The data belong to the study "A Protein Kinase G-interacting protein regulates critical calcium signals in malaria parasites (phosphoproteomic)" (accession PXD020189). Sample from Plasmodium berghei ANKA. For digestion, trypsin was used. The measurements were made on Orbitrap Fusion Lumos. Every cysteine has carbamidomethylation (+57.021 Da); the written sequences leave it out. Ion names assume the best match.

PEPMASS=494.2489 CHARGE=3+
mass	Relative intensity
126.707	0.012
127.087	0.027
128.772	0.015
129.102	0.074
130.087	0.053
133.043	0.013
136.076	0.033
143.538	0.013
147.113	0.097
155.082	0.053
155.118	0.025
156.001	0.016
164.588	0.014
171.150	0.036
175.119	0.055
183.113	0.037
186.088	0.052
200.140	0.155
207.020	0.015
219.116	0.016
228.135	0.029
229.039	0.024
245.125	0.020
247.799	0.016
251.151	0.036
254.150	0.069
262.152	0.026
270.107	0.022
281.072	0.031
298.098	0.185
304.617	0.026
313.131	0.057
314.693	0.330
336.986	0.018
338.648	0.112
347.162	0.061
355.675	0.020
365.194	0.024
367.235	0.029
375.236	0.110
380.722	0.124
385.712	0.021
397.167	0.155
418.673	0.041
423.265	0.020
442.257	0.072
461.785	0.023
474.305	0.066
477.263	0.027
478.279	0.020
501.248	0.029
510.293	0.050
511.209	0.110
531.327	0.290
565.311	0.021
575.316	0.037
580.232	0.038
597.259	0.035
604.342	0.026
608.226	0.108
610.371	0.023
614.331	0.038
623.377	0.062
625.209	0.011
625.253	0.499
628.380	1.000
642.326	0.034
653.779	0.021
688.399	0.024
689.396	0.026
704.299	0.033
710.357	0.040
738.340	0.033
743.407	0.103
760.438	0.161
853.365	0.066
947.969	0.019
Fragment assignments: 175.119 (y1), 262.152 (y2), 375.236 (y3), 474.305 (y4), 531.327 (y5), 628.380 (y6), 314.693 (y6++), 743.407 (y7), 298.098 (b2), 397.167 (b3), 511.209 (b4), 625.253 (b5), 313.131 (b5++), 738.340 (b6), 853.365 (b7), 245.125 (y2-NH3), 610.371 (y6-H2O), 477.263 (y9-NH3++), 608.226 (b5-NH3), 304.617 (b5-NH3++), 418.673 (b7-NH3++), 133.043 (a1), 597.259 (a5), 127.087 (internal PG-CO), 155.082 (internal PG), 200.140 (internal NI-CO), 228.135 (internal NI), 254.150 (internal PGV), 270.107 (internal DPG), 367.235 (internal PGVL)
Putative peptide: CHVNNIDPGVLSR
Assignment confidence: high
Molecular formula: C61H101N21O20S; Calculated mass: 1479.7252 Da; Mass error: -0.3 ppm; Explained intensity: 68%; Bonds covered: 11 of 12; Source protein: DNA polymerase (PBANKA_0613200, A0A509AH41); Residues: 695-707; Neutral mass: 1479.725 Da; Order not shown by the fragments: C1-H2